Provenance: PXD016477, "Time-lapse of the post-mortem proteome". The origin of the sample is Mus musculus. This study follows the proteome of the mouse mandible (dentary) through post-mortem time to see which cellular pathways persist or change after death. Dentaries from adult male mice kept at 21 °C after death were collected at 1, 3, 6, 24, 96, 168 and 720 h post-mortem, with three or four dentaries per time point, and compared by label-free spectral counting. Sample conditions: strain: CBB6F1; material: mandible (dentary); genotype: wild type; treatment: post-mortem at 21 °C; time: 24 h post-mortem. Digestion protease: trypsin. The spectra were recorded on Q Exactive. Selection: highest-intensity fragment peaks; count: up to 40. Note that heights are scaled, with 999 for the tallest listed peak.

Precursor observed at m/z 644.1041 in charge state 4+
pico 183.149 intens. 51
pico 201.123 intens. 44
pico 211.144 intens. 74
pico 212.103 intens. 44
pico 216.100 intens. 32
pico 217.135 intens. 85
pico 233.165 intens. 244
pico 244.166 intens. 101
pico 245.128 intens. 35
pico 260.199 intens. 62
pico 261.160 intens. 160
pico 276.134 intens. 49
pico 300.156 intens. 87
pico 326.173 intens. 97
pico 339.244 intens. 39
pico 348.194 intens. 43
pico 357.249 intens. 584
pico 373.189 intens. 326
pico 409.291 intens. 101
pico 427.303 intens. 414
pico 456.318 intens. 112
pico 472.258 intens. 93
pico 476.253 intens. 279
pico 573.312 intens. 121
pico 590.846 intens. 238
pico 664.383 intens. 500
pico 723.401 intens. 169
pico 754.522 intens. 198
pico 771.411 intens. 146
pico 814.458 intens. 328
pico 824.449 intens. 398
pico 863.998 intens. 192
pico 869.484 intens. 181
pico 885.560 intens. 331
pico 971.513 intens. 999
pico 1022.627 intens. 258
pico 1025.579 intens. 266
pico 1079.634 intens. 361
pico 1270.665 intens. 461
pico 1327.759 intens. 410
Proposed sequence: FLSQPFQVAEVFTGHMGKLVPLK
Probability correct: 0.99
PTMs: none
Chemical formula: C122H189N29O30S
Precursor error: -0.1 ppm
Protein match: ATP synthase F(1) complex catalytic subunit beta, mitochondrial (Atp5f1b, P56480)
Location: 463-485
Residues whose order the peaks leave open: F1-L2, F6-V11, G17-L19, L22-K23
Annotation:
internal-PL-CO: 183.149
internal-LS: 201.123
internal-PL: 211.144
internal-SQ: 216.100
internal-PF-CO: 217.135
a2: 233.165
internal-PF: 245.128
y2: 260.199
b2: 261.160
internal-FQ: 276.134
internal-VAE: 300.156
b3: 348.194
y3: 357.249
internal-QPF: 373.189
y4: 456.318
internal-PFQV: 472.258
b4: 476.253
b5: 573.312
y11²⁺: 590.846
y12²⁺: 664.383
y7: 754.522
y8: 885.560
y9: 1022.627
y10: 1079.634
y12: 1327.759